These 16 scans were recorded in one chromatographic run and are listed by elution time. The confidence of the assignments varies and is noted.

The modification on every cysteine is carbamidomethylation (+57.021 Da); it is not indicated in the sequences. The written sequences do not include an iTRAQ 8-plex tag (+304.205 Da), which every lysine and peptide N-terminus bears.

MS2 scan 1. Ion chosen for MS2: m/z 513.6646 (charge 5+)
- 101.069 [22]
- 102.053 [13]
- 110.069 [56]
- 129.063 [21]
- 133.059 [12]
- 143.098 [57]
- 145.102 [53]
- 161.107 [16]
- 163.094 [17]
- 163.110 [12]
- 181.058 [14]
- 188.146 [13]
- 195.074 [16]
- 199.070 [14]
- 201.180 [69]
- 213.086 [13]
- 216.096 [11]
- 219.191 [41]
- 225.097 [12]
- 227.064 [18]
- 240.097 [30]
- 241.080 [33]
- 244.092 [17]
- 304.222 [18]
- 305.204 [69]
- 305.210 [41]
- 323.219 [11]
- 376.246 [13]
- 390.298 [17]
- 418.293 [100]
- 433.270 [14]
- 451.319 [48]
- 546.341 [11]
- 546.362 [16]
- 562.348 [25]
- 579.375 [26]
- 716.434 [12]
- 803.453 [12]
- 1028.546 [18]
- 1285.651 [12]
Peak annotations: 451.319: y1 | 579.375: y2 | 716.434: y3 | 803.453: y4 | 418.293: b1 | 546.362: b2 | 562.348: y2-NH3 | 1028.546: y6-H2O | 1285.651: y8-NH3 | 390.298: a1 | 110.069: imm(H) | 305.210: intact tag
Possible sequences:
1. LQEEDQSQQQQDSHQK (prob. 90%)
Order not shown by the fragments: E3-D12

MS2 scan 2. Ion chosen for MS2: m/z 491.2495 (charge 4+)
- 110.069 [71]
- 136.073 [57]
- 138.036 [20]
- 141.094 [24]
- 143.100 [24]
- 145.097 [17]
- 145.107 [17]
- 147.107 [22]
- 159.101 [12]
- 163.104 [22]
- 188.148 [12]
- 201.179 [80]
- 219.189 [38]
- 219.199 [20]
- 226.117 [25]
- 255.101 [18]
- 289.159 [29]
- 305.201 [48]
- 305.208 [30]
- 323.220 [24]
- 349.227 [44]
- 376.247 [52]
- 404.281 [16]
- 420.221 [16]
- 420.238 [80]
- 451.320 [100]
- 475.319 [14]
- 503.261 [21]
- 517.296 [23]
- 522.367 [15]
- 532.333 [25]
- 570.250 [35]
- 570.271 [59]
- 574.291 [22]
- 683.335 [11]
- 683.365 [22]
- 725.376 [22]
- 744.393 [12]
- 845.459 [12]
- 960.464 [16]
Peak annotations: 725.376: y6 | 420.238: b1 | 517.296: b2 | 110.069: imm(H)
Possible sequences:
1. DPIFYCHHANIDR (prob. 90%)
Order not shown by the fragments: I3-H7, H8-R13

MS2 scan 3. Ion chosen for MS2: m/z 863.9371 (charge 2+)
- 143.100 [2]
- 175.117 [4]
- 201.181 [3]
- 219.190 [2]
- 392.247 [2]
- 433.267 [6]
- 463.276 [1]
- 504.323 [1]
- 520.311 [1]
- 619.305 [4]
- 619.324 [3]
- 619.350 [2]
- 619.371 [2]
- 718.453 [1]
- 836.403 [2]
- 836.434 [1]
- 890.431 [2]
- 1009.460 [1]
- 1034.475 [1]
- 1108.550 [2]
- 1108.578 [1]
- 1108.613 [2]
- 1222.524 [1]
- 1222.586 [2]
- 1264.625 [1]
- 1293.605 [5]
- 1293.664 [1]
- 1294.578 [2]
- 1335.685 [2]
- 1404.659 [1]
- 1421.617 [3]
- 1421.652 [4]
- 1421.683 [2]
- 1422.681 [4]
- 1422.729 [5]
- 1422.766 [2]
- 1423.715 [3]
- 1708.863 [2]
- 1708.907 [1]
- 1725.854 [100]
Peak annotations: 175.117: y1 | 619.324: y5 | 1009.460: y8 | 1108.550: y9 | 1264.625: y11 | 1335.685: y12 | 392.247: b1 | 463.276: b2 | 520.311: b3 | 619.371: b4 | 718.453: b5 | 1108.578: b8 | 1293.664: b10-NH3
Possible sequences:
1. SAGVVQFDTTQNR (prob. 90%)
Order not shown by the fragments: Q6-D8, T9-N12

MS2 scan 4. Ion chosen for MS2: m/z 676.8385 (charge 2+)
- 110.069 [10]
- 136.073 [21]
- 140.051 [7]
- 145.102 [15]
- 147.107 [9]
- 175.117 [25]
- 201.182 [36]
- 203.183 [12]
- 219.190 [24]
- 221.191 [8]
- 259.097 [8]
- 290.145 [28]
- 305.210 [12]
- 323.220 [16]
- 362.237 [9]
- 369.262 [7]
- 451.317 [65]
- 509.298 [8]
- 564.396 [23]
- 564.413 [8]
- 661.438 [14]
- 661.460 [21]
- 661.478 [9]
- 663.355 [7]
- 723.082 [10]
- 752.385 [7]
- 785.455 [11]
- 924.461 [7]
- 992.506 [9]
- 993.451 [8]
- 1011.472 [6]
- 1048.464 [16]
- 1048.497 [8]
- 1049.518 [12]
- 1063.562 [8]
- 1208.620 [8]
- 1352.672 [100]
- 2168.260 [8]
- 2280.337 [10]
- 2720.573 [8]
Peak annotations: 175.117: y1 | 290.145: y2 | 362.237: b1 | 509.298: b2 | 785.455: b4 | 1352.672: parent | 136.073: imm(Y) | 305.210: intact tag
Possible sequences:
1. GFYLYDDR (prob. 99%)
Species: Arachis hypogaea; Order not shown by the fragments: Y3-L4, Y5-D6

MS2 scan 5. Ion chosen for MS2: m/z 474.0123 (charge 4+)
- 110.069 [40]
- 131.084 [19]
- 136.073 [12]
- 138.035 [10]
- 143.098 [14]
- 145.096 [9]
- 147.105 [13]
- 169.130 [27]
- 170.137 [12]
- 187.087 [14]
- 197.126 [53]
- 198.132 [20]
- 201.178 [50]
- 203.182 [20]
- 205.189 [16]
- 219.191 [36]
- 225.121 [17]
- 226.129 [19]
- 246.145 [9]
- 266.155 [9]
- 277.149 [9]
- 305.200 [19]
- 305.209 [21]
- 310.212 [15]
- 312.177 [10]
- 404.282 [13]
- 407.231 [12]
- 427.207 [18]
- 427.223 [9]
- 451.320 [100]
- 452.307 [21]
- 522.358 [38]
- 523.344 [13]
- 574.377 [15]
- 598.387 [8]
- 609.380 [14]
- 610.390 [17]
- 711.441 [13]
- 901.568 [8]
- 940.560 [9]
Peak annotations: 427.207: y3 | 574.377: b3 | 711.441: b4 | 110.069: imm(H)
Possible sequences:
1. IGVHLDLDDAIHRD (prob. 50%)
2. VHGSGGGGSEIEAK (prob. 10%)
The evidence is split between these peptides.

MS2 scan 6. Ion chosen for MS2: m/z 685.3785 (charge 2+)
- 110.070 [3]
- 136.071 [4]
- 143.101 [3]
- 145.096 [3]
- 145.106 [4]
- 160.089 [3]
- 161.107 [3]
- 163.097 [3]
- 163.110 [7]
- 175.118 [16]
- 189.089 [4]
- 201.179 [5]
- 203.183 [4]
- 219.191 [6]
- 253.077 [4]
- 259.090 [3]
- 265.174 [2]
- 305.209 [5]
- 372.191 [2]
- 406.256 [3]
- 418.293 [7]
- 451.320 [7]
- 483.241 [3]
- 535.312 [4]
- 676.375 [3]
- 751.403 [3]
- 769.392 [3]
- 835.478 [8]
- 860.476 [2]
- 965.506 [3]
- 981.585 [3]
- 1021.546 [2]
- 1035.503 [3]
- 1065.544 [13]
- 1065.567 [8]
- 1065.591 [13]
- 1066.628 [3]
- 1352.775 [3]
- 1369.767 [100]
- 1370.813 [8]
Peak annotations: 175.118: y1 | 835.478: y7 | 406.256: b1 | 535.312: b2 | 769.392: b4 | 372.191: y3-NH3 | 751.403: b4-H2O | 676.375: parent-H2O 2+ | 305.209: intact tag
Possible sequences:
1. TEFSVLVDR (prob. 90%)
Order not shown by the fragments: F3-S4, V5-D8

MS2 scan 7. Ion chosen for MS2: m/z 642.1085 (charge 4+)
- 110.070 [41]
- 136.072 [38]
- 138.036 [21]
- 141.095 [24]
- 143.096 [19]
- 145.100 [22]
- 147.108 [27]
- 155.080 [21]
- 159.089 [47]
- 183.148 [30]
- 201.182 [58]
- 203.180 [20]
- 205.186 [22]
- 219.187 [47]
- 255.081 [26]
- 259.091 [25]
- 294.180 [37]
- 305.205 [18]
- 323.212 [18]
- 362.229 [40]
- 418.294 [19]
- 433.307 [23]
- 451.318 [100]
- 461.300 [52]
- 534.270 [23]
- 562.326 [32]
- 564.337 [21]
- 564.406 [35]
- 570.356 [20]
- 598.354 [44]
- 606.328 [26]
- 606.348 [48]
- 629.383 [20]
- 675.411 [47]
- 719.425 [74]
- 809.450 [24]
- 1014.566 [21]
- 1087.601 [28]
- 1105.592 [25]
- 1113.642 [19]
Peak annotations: 451.318: y1 | 564.406: y2 | 362.229: b1 | 461.300: b2 | 598.354: b3 | 1105.592: b8 | 1087.601: b8-H2O | 433.307: a2 | 570.356: a3 | 110.070: imm(H)
Possible sequences:
1. GVHLSGYSPLGSPGTTWLK (prob. 90%)
Order not shown by the fragments: L4-S8, P9-W17

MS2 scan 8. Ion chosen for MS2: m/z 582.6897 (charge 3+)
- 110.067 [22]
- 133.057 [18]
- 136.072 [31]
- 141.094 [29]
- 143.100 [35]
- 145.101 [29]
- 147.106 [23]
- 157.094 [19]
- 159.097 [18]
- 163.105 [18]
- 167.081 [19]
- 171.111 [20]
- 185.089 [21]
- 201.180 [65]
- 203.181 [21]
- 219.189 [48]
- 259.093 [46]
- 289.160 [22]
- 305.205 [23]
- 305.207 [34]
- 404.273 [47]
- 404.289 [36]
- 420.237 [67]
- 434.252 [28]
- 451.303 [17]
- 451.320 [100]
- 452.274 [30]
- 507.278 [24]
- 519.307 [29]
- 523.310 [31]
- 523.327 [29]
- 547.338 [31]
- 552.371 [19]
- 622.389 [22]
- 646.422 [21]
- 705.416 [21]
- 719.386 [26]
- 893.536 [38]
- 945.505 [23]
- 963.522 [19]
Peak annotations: 451.320: y1 | 552.371: y2 | 452.274: b1 | 523.310: b2 | 622.389: b3 | 893.536: b6 | 705.416: b4-H2O
Possible sequences:
1. FAVTLGLSTTK (prob. 99%)
Species: Arachis hypogaea; Order not shown by the fragments: T4-G6, L7-T9

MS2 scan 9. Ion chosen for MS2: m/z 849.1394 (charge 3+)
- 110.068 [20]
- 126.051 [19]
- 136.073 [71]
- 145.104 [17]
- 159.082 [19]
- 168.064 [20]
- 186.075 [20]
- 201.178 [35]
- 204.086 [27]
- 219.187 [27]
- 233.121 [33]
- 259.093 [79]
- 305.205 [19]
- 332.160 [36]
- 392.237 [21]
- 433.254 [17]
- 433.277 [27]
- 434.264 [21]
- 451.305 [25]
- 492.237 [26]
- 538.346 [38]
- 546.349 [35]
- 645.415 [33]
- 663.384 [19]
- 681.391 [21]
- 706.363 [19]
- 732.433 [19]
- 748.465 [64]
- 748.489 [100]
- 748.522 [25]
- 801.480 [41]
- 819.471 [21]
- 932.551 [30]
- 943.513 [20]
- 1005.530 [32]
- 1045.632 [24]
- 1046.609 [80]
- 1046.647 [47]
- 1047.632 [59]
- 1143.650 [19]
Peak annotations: 538.346: y2 | 748.489: y4 | 433.277: b1 | 546.349: b2 | 645.415: b3 | 819.471: b5 | 932.551: b6 | 1046.609: b7 | 1143.650: b8 | 801.480: b5-H2O | 332.160: internal-PYA | 136.073: imm(Y)
Possible sequences:
1. QIVSSLNPYAASYVPLSK (prob. 90%)
Order not shown by the fragments: Y9-V14, P15-L16, S17-K18

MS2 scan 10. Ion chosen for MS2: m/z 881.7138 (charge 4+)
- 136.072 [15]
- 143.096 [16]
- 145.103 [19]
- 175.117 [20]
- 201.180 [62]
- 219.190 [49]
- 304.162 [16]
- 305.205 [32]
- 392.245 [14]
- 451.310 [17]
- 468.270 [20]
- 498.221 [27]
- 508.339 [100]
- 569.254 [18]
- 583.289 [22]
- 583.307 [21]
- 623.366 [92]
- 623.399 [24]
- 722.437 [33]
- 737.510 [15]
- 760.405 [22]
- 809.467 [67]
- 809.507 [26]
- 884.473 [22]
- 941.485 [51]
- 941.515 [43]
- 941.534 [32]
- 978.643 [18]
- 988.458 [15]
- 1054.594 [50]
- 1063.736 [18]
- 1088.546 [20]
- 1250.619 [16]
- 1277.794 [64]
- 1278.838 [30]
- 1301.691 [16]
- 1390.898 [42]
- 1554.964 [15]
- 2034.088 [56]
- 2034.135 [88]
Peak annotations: 451.310: y1 | 508.339: y2 | 623.366: y3 | 722.437: y4 | 809.467: y5 | 468.270: b1 | 583.307: b2 | 884.473: b5 | 941.485: b6 | 2034.088: b13 | 1301.691: b19 2+ | 498.221: internal-PVGED | 569.254: internal-PVGEDA
Possible sequences:
1. YDSTLGIFDADVKPVGEDAISVDGK (prob. 90%)
Order not shown by the fragments: S3-L5, I7-K13, P14-A19

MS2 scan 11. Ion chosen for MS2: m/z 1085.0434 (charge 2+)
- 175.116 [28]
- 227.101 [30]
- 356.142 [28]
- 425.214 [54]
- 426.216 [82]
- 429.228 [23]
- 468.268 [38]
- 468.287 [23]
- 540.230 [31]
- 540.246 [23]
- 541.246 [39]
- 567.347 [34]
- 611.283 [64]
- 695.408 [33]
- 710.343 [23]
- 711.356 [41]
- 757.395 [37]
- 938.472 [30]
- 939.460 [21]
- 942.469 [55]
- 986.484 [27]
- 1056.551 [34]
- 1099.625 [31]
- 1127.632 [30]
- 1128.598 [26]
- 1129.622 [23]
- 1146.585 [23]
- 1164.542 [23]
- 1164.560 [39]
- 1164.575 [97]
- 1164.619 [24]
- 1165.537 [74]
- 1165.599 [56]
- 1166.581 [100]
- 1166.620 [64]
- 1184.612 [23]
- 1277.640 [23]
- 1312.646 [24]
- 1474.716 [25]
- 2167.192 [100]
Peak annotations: 175.116: y1 | 1474.716: y12 | 468.268: b1 | 567.347: b2 | 695.408: b3
Possible sequences:
1. YVQYNIYGNLFEVSR (prob. 90%)
Order not shown by the fragments: Y4-S14

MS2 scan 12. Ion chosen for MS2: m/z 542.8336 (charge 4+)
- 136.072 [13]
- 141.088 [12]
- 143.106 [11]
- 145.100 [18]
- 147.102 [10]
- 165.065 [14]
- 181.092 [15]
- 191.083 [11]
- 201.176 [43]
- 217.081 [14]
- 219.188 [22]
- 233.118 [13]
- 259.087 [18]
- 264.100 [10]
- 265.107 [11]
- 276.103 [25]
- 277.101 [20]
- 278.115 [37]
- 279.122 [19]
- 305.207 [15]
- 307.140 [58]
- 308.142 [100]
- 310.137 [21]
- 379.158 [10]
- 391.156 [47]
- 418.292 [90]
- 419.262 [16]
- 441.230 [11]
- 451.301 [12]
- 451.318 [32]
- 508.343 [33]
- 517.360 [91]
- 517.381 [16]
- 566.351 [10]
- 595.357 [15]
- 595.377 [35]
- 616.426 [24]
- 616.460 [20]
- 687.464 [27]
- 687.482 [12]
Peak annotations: 451.318: y1 | 508.343: y2 | 595.377: y3 | 418.292: b1 | 517.360: b2 | 616.426: b3 | 687.464: b4 | 419.262: y5-H2O 2+ | 441.230: internal-PTEL
Possible sequences:
1. LVVAPTELSVFISGK (prob. 99%)
Order not shown by the fragments: P5-I12

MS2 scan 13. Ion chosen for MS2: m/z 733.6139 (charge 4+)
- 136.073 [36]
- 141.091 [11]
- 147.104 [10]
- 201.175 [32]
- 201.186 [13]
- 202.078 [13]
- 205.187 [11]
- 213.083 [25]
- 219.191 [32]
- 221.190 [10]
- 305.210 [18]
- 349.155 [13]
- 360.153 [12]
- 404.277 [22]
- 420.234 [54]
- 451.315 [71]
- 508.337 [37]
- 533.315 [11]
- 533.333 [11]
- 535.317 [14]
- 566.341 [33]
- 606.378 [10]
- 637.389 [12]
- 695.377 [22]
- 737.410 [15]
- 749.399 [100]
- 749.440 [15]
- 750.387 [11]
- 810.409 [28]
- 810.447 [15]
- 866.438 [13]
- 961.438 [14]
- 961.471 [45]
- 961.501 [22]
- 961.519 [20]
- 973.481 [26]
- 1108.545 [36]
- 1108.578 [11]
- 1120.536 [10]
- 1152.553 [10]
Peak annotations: 451.315: y1 | 508.337: y2 | 637.389: y3 | 404.277: b1 | 535.317: b2 | 737.410: b4 | 866.438: b5 | 1152.553: b8 | 305.210: intact tag
Possible sequences:
1. VMAMESQAEALGQLTSDDLEGK (prob. 90%)
Order not shown by the fragments: A3-M4, S6-A8, E9-L19

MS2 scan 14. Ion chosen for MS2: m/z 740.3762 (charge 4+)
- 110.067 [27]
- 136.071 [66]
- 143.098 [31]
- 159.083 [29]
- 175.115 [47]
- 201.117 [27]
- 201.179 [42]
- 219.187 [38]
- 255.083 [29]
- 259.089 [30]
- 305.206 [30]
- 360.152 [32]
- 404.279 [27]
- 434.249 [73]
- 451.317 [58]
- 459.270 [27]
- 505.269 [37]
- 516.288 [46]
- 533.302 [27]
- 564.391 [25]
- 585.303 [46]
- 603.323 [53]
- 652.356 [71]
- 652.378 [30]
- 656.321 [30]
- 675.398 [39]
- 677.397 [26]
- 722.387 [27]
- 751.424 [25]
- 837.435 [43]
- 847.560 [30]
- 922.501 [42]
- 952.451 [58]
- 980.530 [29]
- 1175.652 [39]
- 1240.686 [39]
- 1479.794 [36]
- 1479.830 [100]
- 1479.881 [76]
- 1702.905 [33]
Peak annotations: 459.270: y5 | 516.288: y6 | 603.323: y7 | 837.435: y9 | 952.451: y10 | 1479.794: y15 | 434.249: b1 | 652.356: b3 | 751.424: b4 | 922.501: b6 | 585.303: y7-H2O
Possible sequences:
1. EAFVGNLDQNSLLSTLDSFSGGGIGR (prob. 90%)
Order not shown by the fragments: A2-F3, G5-N6, L7-S11, L12-L16, S18-F19, G22-R26

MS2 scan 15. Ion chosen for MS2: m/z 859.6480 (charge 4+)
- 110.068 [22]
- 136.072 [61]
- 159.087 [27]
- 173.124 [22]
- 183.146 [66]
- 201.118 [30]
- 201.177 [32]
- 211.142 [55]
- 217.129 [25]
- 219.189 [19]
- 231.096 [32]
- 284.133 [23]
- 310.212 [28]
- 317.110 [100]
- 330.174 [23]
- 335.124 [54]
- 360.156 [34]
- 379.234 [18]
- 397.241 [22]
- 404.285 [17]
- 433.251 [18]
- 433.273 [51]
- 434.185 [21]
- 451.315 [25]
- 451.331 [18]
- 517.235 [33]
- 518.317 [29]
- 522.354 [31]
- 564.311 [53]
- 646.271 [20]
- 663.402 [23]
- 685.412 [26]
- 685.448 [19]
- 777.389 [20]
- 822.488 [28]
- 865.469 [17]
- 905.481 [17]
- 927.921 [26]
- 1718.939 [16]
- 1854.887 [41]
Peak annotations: 518.317: y4 | 777.389: y7 | 433.273: b1 | 564.311: b2 | 865.469: b5
Possible sequences:
1. QMVTTFGMSDIGPWSLMDASAQSGDVIMR (prob. 60%)

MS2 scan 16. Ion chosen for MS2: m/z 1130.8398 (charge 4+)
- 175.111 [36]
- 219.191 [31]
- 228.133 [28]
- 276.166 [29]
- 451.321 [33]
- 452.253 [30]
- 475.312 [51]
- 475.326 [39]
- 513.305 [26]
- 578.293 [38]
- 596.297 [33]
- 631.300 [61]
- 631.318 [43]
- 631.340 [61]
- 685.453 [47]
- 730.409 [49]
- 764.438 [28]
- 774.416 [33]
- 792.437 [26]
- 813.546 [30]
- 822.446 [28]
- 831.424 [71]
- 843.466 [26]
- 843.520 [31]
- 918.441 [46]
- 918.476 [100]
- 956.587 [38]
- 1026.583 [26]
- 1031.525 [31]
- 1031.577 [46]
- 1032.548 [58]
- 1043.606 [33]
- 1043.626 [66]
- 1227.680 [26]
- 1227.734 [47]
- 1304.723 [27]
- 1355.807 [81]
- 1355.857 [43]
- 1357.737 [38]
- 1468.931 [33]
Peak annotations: 276.166: y2 | 631.300: y5 | 831.424: y7 | 918.441: y8 | 1031.525: y9 | 1357.737: y12 | 475.312: b2 | 685.453: b4 | 1043.606: b7 | 1227.734: b9 | 1026.583: b7-NH3
Possible sequences:
1. GLPIQTEIASLQSSLEDTDKDSILNLVLSSLPEETR (prob. 90%)
Order not shown by the fragments: G1-L2, P3-I4, Q5-E7, I8-A9, S10-L24, N25-V27, S30-L31, P32-E34, T35-R36

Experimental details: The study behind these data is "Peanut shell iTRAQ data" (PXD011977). In terms of species, the sample is from Arachis hypogaea. The sample: run type: fraction series; material: shell; extract: high-pH reversed-phase peptide fraction; itraq channels: mixed treatment conditions. Protease: trypsin. Which instrument? TripleTOF 5600.